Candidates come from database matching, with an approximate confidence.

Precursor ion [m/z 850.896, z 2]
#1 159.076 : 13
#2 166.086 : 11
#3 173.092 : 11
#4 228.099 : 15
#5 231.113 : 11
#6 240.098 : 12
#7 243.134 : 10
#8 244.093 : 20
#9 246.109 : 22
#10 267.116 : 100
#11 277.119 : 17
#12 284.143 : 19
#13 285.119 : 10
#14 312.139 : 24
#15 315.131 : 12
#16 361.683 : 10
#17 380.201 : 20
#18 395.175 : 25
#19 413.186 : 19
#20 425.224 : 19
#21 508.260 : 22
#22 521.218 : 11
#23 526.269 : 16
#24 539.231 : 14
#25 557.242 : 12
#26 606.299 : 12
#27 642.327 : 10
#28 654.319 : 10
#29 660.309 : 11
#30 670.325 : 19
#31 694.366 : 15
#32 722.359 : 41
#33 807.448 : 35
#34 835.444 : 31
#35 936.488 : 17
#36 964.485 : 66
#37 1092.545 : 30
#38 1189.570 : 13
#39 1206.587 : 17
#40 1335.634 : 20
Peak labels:
mz,ion
166.086,y1 +F
243.134,b2 +LE
722.359,b6
835.444,b7 +L
964.485,b8 +E
1092.545,b9 +Q
1206.587,b10 +N
1335.634,b11 +E
277.119,y2-18
1189.570,b10-17
694.366,a6
807.448,a7
936.488,a8
315.131,NEA internal
Putative IDs:
1. LEERGHLEQNEAEF | almost certain
Elemental formula: C72H109N21O27; Calculated mass: 1699.7802 Da; Explained intensity: 41%; Cleavages seen: 8 of 13; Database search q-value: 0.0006; From protein: Phosphoethanolamine N-methyltransferase 2 (pmt-2, Q22993); Position in protein: 383-396; Precursor neutral mass: 1699.777 Da; Order not fixed by the main ion series: L1-E2, E3-H6, A12-E13

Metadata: Organism(s): Caenorhabditis elegans. Sample conditions: strain: syp-4::ha(ie29); gfp::cosa-1(meIs8); genotype: HA-tagged SYP-4, GFP-tagged COSA-1; material: meiotic nuclei from germline; time: young adult (48 hours after L1); medium: peptone-enriched nematode growth medium with E. coli OP50; treatment: bait: anti-HA antibody (SYP-4::HA); extract: anti-HA immunoprecipitation, in-gel digestion. Enzyme used for proteolysis: chymotrypsin.